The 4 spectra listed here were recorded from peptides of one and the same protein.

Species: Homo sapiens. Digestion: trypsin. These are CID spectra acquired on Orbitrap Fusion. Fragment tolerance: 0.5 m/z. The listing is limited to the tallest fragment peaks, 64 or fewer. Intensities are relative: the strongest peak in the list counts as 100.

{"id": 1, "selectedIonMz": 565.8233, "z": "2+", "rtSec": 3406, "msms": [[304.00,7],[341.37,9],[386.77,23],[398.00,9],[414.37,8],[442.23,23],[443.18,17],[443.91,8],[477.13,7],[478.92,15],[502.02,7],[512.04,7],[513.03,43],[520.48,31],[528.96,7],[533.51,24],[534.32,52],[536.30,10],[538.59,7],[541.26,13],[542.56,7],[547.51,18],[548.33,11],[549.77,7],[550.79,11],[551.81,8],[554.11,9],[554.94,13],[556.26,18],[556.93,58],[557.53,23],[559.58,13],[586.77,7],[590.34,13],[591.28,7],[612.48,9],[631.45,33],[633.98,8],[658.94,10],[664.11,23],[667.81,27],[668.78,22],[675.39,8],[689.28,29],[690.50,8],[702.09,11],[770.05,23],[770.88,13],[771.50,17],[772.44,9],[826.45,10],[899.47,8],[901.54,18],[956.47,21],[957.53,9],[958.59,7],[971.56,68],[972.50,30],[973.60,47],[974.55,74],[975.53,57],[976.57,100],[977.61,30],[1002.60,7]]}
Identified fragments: a1 (414.37); b1 (442.23); b2 (541.26); p-H2O++ (556.93); y5 (590.34); b3 (612.48); y6 (689.28); b6 (956.47); b6 13C (957.53)
Rank 1: [TMTpro]-HVAC[Carbamidomethyl]LAR 95%

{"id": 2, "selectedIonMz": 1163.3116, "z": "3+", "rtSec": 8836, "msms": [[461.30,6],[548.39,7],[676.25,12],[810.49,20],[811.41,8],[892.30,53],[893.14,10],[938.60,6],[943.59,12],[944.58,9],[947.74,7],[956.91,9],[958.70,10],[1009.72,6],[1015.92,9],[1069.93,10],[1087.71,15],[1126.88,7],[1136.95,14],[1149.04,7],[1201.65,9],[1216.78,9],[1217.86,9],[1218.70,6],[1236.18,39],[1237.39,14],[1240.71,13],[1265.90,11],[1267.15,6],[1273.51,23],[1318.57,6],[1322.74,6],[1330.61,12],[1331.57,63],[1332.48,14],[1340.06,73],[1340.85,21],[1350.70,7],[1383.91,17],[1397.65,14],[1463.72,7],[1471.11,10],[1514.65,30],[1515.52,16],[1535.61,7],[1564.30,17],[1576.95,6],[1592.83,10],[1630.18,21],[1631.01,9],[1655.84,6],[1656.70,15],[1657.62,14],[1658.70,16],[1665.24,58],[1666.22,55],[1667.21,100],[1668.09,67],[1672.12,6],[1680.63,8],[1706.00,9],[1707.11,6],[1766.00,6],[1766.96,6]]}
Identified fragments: b2 (461.30); b3 (548.39); b5 (810.49); b5 13C (811.41); y15++ (892.30); b6 (938.60); y16-H2O++ (947.74); y16++ (956.91); y8 (958.70); b7 (1009.72); b16++ (1015.92); y18++ (1069.93); y9 (1087.71); b18++ (1136.95); y10 (1216.78); b20++ (1265.90); a10 (1322.74); y23++ (1340.06); b10 (1350.70); y24++ (1397.65); b11 (1463.72); y25++ (1471.11); y26++ (1514.65); y27++ (1564.30); b12 (1576.95); b13 (1706.00); b13 13C (1707.11); y15-NH3 (1766.00); y15-NH3 13C (1766.96)
Rank 1: [TMTpro]-GVSFDQANNLLIEPARIEEEELTLTILR 99%

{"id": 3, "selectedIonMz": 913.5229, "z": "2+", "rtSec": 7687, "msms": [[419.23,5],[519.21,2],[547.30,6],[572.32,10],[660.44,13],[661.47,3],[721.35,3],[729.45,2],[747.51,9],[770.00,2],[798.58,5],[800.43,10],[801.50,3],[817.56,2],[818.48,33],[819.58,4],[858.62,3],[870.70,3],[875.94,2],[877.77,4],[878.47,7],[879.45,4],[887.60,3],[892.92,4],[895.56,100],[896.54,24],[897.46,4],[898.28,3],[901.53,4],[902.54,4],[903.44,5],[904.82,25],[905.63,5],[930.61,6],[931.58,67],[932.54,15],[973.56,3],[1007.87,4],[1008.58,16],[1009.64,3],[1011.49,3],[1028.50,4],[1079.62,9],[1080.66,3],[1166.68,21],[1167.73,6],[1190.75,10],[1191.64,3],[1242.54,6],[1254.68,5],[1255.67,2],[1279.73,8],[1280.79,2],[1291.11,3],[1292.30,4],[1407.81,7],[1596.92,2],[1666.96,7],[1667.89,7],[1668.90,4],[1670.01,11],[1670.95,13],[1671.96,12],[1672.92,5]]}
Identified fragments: b1 (419.23); b2 (547.30); y5 (572.32); b3 (660.44); b3 13C (661.47); b4-H2O (729.45); b4 (747.51); y7 (798.58); b5-H2O (800.43); b5 (818.48); b5 13C (819.58); y8-NH3 (878.47); y8-NH3 13C (879.45); y8 (895.56); y8 13C (896.54); p-H2O++ (904.82); b6 (931.58); b6 13C (932.54); y9 (1008.58); y9 13C (1009.64); b7 (1028.50); y10 (1079.62); y10 13C (1080.66); y11 (1166.68); y11 13C (1167.73); b9 (1254.68); b9 13C (1255.67); y12 (1279.73); y12 13C (1280.79)
Rank 1: [TMTpro]-NQLSALPPELGNLR 99%

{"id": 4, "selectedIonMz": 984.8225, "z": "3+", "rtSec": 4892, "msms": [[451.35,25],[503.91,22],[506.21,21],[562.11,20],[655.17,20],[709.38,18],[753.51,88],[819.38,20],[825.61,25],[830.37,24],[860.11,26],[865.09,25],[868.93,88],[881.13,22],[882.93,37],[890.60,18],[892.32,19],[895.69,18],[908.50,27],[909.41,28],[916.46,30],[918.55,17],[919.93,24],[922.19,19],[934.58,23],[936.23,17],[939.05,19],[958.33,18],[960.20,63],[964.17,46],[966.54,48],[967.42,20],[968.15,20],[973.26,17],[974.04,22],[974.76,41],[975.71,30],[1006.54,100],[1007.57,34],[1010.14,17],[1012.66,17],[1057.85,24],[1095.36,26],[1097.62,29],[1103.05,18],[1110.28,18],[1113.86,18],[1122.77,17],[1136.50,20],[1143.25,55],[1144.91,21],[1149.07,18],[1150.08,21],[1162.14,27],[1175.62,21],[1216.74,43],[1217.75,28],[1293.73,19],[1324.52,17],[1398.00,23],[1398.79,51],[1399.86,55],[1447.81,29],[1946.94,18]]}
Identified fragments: y1 (451.35); y3 (709.38); b10++ (753.51); b12++ (825.61); y13++ (830.37); b13-H2O++ (860.11); b13++ (868.93); b5 (908.50); b15++ (974.04); y15++ (974.76); y6 (1006.54); y6 13C (1007.57); b17++ (1057.85); y17++ (1103.05); b18++ (1122.77); y8 (1216.74); y8 13C (1217.75); b8 (1293.73); y11 (1447.81); b15 (1946.94)
Rank 1: [TMTpro]-RSEAC[Carbamidomethyl]PC[Carbamidomethyl]QPDSGSPLPAEEEK[TMTpro] 99%

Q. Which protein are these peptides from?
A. Protein scribble homolog (SCRIB, Q14160).